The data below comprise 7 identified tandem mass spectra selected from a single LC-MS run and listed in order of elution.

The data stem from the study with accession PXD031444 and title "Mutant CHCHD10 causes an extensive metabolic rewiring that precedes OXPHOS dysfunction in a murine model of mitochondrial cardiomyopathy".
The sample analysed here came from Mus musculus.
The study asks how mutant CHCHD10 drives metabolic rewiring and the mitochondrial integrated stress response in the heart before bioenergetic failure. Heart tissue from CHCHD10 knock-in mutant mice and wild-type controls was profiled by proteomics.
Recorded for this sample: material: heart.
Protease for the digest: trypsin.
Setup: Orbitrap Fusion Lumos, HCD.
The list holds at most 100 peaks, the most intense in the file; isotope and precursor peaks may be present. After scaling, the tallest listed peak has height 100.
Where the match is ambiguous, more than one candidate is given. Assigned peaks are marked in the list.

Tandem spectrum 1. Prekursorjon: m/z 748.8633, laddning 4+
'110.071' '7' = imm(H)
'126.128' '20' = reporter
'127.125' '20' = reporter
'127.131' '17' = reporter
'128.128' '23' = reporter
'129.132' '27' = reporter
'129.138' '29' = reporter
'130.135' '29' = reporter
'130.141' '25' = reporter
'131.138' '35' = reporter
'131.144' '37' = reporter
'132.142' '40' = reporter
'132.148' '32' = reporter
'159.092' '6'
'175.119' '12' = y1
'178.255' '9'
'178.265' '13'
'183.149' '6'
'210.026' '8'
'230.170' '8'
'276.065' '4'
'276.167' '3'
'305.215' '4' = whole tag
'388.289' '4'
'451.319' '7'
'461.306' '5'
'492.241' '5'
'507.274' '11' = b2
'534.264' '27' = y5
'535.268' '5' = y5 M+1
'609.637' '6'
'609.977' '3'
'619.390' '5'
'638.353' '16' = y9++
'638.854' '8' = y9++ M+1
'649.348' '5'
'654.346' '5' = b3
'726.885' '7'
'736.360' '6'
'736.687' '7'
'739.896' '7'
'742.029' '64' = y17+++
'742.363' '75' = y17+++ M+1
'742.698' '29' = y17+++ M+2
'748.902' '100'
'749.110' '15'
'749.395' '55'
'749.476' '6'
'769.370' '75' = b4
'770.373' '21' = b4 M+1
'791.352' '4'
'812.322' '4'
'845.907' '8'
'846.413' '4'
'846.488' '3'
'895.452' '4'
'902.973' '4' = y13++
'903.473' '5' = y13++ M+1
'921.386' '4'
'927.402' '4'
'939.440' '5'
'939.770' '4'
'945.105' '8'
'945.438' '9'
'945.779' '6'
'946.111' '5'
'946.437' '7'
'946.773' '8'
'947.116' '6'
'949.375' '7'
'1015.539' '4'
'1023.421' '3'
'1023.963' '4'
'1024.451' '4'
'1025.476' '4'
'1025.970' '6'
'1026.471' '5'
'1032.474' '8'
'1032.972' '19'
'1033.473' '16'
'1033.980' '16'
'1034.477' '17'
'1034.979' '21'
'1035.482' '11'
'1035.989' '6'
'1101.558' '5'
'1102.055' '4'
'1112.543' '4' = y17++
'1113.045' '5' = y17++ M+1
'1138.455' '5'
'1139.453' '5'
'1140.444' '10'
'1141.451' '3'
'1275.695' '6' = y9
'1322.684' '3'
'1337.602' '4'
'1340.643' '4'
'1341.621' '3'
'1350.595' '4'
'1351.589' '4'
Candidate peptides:
- (+304.21)-SDFDPGQDTYQHPPK(+304.21)DSSGQR plus a sodium ion in place of a proton (+21.982 Da), site not determined, 0.90
Source protein: Aconitate hydratase, mitochondrial (Aco2, Q99KI0); Position in protein: 535-555

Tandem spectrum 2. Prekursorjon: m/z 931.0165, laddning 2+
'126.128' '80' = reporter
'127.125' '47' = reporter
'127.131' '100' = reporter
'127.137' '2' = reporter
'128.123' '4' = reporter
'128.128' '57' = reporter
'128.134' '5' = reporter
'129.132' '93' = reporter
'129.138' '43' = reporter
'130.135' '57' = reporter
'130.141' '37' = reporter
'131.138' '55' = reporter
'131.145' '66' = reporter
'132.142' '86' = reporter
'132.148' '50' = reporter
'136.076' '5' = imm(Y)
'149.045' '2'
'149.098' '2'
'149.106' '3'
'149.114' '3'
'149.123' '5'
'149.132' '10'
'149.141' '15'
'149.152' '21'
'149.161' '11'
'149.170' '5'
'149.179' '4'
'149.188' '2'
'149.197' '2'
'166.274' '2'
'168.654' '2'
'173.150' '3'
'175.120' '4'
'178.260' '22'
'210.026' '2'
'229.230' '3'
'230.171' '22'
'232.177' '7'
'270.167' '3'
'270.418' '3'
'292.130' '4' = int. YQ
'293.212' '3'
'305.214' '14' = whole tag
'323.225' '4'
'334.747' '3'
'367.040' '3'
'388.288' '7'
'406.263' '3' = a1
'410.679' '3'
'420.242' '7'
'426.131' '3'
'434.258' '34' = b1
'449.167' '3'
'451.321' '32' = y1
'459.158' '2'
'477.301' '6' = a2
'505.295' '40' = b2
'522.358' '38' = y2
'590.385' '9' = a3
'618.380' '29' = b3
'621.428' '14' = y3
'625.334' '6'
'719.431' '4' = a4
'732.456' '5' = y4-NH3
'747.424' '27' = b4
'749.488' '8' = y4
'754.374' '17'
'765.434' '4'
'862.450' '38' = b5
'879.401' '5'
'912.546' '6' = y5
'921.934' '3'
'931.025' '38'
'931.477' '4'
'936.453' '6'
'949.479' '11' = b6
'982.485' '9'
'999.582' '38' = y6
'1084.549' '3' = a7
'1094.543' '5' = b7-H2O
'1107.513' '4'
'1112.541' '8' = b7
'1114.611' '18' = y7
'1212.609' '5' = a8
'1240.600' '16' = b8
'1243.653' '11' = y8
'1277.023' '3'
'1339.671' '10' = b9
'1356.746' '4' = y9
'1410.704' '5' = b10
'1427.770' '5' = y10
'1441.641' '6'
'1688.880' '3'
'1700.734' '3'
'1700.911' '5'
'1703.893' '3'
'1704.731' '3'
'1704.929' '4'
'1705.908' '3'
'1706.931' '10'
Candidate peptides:
- (+304.21)-EAIEN(+0.98)SYQVAK(+304.21), 0.99
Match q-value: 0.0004; Source protein: Carnitine O-palmitoyltransferase 1, muscle isoform (Cpt1b, Q924X2); Position in protein: 528-538

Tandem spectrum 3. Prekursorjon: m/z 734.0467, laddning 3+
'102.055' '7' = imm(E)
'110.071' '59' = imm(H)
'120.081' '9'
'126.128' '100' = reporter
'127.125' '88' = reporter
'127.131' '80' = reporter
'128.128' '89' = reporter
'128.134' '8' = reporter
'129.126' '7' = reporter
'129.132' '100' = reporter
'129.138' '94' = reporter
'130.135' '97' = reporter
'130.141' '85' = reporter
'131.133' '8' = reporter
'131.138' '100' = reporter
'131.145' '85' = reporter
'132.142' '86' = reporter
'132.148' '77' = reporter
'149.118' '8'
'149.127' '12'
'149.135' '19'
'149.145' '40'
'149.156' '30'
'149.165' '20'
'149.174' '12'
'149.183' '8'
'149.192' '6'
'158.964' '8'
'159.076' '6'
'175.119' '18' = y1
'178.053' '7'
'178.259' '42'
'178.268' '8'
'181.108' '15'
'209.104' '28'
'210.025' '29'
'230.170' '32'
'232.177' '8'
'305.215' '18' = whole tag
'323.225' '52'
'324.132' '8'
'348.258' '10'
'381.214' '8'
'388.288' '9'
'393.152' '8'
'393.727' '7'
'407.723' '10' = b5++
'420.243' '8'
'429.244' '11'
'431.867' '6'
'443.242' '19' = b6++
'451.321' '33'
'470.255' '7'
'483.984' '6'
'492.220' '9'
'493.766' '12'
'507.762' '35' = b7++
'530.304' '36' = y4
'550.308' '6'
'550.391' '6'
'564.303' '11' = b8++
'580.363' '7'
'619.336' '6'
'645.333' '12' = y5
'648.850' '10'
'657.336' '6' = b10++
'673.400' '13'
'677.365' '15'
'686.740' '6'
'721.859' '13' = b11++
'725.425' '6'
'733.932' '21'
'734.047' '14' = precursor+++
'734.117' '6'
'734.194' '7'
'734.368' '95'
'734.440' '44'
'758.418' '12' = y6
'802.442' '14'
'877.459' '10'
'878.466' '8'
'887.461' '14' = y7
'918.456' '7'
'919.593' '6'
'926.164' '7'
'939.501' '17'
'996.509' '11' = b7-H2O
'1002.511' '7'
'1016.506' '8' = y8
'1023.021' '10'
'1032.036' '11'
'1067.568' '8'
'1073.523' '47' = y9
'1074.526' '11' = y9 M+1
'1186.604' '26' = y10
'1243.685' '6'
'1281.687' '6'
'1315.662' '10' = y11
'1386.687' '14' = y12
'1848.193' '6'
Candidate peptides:
- (+304.21)-HADSVAELGEQ(+0.98)IDNLQR, 0.99
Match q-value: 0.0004

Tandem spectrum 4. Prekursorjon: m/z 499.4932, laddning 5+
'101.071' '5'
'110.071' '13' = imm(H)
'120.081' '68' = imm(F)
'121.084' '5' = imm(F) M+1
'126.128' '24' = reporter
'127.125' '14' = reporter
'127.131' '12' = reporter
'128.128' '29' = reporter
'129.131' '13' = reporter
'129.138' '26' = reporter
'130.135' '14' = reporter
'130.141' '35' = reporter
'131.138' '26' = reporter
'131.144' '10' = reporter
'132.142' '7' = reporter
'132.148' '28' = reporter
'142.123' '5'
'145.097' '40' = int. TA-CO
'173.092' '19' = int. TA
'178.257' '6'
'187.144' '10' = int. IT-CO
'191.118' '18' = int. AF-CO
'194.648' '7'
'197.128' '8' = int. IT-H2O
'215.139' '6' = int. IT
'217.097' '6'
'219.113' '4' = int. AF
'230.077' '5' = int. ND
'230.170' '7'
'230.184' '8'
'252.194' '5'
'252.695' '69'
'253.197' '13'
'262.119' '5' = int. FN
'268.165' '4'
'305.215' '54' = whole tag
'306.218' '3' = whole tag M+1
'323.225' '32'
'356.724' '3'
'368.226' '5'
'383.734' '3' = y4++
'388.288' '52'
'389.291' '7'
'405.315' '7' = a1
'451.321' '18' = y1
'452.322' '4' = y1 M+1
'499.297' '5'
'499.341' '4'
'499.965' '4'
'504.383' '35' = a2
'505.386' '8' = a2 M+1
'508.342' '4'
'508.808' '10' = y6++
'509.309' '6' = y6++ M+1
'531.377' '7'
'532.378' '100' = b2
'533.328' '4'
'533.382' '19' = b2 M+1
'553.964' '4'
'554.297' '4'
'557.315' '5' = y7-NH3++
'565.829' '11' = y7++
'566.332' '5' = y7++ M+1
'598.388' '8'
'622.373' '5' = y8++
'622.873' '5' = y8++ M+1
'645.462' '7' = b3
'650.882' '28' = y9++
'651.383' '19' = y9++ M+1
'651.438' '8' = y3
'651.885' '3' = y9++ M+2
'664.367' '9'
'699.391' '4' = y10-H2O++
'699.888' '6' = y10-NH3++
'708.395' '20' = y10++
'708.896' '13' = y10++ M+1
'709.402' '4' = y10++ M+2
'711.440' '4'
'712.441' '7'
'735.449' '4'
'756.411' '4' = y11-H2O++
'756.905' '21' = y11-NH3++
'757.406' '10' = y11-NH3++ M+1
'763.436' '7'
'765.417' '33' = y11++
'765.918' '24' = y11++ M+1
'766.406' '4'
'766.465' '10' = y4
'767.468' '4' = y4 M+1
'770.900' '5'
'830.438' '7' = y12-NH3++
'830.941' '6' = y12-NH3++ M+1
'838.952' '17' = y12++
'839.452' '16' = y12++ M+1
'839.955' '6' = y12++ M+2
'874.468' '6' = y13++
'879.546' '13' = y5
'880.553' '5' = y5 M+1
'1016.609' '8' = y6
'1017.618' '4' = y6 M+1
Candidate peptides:
- K(+304.21)VITAFNDGLNHLDSLK(+304.21), 0.99
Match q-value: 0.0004

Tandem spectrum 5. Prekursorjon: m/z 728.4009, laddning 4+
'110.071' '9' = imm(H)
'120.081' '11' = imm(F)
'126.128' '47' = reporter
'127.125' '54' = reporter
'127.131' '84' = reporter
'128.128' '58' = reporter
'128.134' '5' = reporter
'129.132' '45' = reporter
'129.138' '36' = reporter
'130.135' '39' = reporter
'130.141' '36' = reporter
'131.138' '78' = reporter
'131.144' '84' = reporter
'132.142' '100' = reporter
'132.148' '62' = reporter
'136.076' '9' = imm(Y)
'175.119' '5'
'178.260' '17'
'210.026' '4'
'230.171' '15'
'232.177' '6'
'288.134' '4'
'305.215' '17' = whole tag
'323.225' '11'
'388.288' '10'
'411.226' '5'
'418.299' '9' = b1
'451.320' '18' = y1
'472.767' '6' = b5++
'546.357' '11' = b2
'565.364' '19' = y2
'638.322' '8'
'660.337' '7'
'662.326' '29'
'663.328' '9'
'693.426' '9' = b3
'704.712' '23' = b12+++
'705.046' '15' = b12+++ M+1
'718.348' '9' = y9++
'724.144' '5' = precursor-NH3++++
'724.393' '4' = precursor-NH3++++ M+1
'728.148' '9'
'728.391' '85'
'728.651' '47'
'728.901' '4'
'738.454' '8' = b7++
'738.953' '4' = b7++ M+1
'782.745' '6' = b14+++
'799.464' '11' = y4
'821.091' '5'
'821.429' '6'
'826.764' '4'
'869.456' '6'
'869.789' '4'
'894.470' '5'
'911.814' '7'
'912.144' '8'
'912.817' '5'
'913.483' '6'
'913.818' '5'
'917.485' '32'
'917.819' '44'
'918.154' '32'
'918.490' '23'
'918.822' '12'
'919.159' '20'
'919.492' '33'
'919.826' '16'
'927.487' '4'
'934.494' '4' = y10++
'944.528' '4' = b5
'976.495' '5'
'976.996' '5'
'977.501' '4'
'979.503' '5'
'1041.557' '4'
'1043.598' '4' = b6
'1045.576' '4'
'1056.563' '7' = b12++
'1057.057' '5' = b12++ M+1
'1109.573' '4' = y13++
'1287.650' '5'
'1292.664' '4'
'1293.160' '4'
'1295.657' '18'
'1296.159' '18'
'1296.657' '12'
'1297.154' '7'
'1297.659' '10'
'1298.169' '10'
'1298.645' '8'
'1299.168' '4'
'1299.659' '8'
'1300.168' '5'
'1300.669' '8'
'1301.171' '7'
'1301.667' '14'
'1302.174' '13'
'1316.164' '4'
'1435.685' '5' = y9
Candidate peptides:
- (+304.21)-LQFHNVK(+304.21)PEC(+57.02)LDAYNK(+304.21) plus a sodium ion in place of a proton (+21.982 Da), site not determined, 0.90
Source protein: Protein NipSnap homolog 2 (Nipsnap2, O55126); Position in protein: 71-86

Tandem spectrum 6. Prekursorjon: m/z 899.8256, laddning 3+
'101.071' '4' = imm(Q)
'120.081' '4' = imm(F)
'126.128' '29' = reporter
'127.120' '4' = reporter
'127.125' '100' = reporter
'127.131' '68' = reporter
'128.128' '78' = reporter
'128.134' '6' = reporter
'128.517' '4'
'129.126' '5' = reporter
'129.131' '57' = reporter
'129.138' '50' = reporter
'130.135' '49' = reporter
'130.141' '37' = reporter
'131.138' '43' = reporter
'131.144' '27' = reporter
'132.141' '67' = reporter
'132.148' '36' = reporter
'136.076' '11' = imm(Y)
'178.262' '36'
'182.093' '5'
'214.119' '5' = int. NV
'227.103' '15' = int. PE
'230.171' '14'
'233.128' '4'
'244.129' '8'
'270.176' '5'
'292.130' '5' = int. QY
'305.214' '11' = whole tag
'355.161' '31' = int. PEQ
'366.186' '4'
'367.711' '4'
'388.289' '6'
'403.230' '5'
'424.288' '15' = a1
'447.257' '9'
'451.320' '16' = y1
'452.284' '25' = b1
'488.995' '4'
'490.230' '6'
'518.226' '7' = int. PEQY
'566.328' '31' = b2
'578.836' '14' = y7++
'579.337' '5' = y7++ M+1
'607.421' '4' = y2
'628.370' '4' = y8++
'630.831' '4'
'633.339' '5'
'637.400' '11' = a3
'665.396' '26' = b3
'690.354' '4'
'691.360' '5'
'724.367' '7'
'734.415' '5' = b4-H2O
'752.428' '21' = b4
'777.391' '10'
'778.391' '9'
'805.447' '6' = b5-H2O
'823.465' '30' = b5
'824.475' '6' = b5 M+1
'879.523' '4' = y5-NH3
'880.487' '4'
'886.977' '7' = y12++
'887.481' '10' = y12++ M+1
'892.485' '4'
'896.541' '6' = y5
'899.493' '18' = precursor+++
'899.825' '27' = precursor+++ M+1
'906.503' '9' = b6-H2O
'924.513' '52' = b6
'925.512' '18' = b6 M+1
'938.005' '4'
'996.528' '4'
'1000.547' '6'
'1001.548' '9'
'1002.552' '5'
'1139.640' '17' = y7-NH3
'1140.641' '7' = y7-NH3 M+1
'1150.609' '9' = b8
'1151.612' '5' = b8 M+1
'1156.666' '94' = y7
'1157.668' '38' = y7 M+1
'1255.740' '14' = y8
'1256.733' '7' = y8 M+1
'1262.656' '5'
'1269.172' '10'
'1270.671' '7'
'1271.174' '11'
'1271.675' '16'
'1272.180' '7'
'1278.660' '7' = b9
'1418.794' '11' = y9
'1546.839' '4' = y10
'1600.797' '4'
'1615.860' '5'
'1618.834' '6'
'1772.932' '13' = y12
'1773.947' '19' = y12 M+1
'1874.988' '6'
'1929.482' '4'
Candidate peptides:
- (+304.21)-FNVSATPEQYVPYSTTRK(+304.21) selected as M+1, 0.99
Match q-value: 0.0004; Source protein: NADH dehydrogenase [ubiquinone] 1 alpha subcomplex subunit 12 (Ndufa12, Q7TMF3); Position in protein: 115-132

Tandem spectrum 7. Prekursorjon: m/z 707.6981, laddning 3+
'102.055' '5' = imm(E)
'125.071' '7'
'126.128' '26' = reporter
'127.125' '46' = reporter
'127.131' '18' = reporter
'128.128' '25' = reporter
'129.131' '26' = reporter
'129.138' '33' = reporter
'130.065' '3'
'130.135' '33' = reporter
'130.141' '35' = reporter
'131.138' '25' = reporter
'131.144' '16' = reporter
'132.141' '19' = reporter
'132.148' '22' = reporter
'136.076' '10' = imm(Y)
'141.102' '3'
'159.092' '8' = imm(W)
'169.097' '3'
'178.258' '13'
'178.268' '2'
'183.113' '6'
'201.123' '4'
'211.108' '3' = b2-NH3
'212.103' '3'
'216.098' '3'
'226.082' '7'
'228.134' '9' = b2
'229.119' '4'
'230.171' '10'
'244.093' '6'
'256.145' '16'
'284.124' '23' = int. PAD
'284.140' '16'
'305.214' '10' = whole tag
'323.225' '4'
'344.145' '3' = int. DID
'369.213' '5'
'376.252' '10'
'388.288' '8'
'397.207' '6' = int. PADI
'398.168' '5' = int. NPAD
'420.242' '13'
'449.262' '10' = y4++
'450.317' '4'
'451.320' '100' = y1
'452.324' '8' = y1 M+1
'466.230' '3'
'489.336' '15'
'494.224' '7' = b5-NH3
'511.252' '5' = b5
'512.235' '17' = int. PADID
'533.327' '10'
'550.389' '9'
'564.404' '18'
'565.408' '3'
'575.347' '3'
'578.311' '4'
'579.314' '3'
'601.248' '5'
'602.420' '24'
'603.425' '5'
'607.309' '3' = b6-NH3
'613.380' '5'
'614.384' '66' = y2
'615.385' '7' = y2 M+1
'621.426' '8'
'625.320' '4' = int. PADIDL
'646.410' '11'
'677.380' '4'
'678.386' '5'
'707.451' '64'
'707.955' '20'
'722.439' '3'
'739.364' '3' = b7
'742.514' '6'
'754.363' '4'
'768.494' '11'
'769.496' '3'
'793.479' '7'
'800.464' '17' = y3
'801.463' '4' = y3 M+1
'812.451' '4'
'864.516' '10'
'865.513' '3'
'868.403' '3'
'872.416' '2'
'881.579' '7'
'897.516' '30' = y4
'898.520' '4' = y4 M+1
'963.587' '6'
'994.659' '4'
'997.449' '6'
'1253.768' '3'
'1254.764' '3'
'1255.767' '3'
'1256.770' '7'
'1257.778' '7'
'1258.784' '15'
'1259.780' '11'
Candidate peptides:
- INPADIDLENEPWYK(+304.21), 0.99
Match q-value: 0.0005